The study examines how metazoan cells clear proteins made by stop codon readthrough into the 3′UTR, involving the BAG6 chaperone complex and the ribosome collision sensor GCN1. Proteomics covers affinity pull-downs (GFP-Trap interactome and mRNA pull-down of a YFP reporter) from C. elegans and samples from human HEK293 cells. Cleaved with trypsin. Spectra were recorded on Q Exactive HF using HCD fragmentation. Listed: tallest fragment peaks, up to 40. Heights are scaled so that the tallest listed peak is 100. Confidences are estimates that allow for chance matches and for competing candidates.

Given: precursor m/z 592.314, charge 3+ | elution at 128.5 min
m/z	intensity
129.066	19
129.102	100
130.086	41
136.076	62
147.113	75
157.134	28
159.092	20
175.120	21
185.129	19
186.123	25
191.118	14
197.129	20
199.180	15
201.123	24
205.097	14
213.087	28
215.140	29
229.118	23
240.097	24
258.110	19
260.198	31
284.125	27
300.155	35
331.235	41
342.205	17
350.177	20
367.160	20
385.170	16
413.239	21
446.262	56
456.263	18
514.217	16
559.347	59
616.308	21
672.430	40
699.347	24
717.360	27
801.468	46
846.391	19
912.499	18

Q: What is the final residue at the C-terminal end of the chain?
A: That is lysine (K).

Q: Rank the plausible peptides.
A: FGKPDATEQEIIDALK [near certain]

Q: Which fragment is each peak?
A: 129.102 is y1-H2O, 130.086 is y1-NH3, 147.113 is y1, 157.134 is int AL-CO, 185.129 is int AL, 186.123 is int GK, 201.123 is int ID-CO, 205.097 is b2, 213.087 is int PD, 229.118 is int ID, 240.097 is int EQ-H2O, 258.110 is int EQ, 260.198 is y2, 284.125 is int PDA, 300.155 is int IDA, 331.235 is y3, 342.205 is int IID, 350.177 is b7-H2O²⁺, 385.170 is int PDAT, 413.239 is int IIDA, 446.262 is y4, 456.263 is y8-H2O²⁺, 514.217 is int PDATE, 559.347 is y5, 616.308 is b6, 672.430 is y6, 699.347 is b7-H2O, 717.360 is b7, 801.468 is y7, 846.391 is b8, 912.499 is y8-NH3

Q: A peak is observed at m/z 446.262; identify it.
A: mz=446.262; ion=y4; description=the last 4 residues (DALK), charge 1+

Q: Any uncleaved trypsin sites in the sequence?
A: Missed cleavages: none.

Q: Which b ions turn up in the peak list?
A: b2, b6, b7 and b8.

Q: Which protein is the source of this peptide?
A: p-GlycoProtein related (pgp-5, Q17645, Caenorhabditis elegans), residues 472 to 487.